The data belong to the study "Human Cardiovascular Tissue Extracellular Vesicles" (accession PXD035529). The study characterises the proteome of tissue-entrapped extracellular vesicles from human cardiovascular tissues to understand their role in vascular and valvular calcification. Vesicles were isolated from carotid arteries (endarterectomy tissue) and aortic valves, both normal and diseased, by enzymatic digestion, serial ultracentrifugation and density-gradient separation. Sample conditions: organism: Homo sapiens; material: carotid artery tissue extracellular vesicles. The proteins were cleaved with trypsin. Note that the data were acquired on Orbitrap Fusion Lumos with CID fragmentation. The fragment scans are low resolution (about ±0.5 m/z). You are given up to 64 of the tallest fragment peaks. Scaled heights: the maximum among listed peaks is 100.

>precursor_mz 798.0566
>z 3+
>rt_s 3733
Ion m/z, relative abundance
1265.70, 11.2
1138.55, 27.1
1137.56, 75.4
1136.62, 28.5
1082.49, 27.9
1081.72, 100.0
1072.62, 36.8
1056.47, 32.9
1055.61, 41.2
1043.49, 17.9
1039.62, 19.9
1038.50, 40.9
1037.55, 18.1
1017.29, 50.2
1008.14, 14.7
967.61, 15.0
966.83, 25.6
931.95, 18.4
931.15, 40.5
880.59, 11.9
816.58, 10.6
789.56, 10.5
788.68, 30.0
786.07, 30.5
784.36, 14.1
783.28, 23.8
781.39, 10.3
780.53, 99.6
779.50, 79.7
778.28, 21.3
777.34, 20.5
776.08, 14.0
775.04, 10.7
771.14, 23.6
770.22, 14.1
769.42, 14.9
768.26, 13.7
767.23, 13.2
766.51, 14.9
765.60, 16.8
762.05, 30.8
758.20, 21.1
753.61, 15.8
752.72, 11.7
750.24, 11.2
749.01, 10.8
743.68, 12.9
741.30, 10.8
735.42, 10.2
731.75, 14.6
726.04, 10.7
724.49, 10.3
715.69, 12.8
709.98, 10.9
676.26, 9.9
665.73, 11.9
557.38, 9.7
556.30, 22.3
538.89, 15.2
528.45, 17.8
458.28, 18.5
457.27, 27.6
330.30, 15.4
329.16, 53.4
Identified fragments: 1037.55 is y9 | 880.59 is y15^2+ | 931.15 is y16^2+ | 966.83 is y17^2+ | 1081.72 is y19^2+ | 1038.50 is b9 | 1017.29 is y18^2+ or b18^2+ | 1039.62 is b9 iso1
Proposed peptide: TEETATEM[Dioxidation]LTSELQTQAHVIK (prob. 35%)
Measured neutral mass: 2391.148 Da